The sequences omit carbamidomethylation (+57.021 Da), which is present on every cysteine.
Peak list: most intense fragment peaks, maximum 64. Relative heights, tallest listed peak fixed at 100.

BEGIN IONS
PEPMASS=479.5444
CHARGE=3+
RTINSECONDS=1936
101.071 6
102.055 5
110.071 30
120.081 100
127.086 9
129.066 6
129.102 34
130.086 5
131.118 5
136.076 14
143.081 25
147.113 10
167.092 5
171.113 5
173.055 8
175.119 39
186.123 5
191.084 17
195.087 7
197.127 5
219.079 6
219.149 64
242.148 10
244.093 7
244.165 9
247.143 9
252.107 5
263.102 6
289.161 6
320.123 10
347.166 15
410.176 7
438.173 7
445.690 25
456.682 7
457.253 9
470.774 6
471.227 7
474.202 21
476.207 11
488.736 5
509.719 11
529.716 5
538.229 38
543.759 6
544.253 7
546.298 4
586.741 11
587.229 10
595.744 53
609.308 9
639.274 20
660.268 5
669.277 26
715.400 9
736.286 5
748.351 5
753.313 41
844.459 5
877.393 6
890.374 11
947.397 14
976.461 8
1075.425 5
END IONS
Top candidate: VFDGAGHNYEGDR - 99%
Modified residues: none
Formula: C61H85N19O22
Precursor mass error: -0.2 ppm
Explained intensity: 71%
Cleavages seen: 11 of 12
Observed mass: 1435.611 Da
Assigned peaks: 101.071 [internal GA-28], 102.055 [Imm-E], 110.071 [Imm-H], 120.081 [Imm-F], 129.066 [internal GA], 136.076 [Imm-Y], 167.092 [internal GH-28], 173.055 [internal DG], 175.119 [y1], 195.087 [internal GH], 219.149 [a2], 244.093 [internal DGA], 247.143 [b2], 252.107 [internal HN], 263.102 [internal FD], 320.123 [internal FDG], 347.166 [y3], 445.690 [y7^2+], 474.202 [y8^2+], 476.207 [y4], 509.719 [y9^2+], 529.716 [y10-17^2+], 538.229 [y10^2+], 586.741 [y11-18^2+], 587.229 [y11-17^2+], 595.744 [y11^2+], 639.274 [y5], 660.268 [y12-18^2+], 669.277 [y12^2+], 736.286 [y6-17], 753.313 [y6], 890.374 [y7], 947.397 [y8]

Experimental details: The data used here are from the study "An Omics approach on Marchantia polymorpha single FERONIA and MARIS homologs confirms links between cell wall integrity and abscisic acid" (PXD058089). organism=Marchantia polymorpha. Sample conditions: run type: fraction series; material: thallus with rhizoids; pooled conditions: Tak-1, Tak-2, Mpfer-1, Mpmri-1; extract: strong cation exchange fractionation; fraction: SCX fraction 8. Protease: trypsin. Note that the data were acquired on Q Exactive Plus with HCD fragmentation.